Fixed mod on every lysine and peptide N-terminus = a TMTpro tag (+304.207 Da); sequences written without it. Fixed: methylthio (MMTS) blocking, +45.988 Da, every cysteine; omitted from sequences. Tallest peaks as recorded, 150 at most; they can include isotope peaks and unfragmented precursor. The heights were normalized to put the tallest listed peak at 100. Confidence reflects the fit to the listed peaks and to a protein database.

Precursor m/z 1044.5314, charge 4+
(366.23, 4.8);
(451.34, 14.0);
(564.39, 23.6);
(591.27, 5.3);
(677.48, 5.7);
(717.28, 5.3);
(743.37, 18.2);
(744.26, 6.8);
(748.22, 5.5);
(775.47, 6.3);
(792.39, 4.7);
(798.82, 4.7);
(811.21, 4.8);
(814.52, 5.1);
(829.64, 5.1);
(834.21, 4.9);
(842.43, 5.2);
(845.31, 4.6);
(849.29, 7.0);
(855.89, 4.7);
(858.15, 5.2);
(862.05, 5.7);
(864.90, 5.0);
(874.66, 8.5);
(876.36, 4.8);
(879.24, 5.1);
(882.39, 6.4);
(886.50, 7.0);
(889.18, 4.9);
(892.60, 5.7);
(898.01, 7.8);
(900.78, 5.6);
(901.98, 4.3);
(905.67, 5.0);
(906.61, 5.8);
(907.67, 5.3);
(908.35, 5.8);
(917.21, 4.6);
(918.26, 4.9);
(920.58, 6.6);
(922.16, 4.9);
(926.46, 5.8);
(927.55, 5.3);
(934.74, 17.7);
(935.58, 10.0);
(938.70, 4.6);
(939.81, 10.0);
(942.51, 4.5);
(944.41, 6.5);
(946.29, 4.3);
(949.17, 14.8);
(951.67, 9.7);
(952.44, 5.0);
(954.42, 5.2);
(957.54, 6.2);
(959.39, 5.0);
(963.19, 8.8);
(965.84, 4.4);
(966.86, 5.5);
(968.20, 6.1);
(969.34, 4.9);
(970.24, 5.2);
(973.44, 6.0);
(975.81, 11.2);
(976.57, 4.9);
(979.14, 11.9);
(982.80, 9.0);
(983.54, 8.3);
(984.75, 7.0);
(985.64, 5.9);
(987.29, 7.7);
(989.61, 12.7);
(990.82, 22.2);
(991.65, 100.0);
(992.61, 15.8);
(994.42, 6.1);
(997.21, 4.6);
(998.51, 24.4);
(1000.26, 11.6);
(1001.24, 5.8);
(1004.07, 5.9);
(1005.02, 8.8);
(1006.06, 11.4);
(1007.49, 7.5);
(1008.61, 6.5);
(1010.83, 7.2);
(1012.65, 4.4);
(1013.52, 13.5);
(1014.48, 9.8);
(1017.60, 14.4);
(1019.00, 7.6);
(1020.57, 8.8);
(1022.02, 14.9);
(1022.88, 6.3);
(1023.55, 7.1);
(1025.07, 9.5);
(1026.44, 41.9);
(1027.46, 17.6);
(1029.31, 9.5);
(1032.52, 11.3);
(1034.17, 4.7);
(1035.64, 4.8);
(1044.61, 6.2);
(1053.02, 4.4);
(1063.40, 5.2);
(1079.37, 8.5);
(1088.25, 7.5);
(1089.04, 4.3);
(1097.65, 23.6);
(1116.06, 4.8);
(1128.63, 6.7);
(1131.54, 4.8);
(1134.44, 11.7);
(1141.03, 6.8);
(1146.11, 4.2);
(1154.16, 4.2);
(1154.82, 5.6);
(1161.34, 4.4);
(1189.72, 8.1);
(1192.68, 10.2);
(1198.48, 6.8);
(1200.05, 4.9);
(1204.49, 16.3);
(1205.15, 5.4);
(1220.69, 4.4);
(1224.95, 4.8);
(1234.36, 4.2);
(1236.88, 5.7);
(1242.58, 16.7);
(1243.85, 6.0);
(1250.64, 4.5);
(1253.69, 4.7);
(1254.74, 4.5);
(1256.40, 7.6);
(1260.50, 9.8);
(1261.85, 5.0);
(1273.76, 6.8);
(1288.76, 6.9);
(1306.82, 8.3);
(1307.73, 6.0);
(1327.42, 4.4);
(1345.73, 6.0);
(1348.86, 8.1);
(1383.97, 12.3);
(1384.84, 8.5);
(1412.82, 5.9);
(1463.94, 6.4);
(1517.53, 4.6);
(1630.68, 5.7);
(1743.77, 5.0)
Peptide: AAGSPSSSDQDEKLPGQDESTAGTSEQNDILK (confident, 99%)
Mods: only the fixed ones | Molecular formula: C155[13C]21H287N41[15N]6O68 | Share of listed intensity explained: 20% | Bonds covered: 12 of 31 | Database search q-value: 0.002 | Precursor neutral mass: 4174.096 Da | Order taken from the database: A1-S4, P5-S6, S7-Q10, D11-L14, P15-G16, Q17-T21, G23-T24, S25-Q27, N28-D29
Peak labels:
991.65,b14²⁺
564.39,y2
1097.65,y18²⁺
1017.60,y6-NH3
451.34,y1
1383.97,b22²⁺
1134.44,y26³⁺
1192.68,b10
1020.57,y16²⁺
1348.86,b21²⁺
906.61,y5
677.48,y3
591.27,b4
1250.64,y8

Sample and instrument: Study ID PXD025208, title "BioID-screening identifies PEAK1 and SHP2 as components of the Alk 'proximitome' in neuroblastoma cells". The sample analysed here came from Homo sapiens. Conditions of this sample: strain: neuroblastoma cell line expressing inducible ALK-BirA*; material: cells; extract: streptavidin pull-down of biotinylated proteins. Digest: trypsin. Fragmentation was carried out by CID, with Orbitrap Fusion Lumos as the instrument. MS2 resolution: low (0.5 m/z tolerance).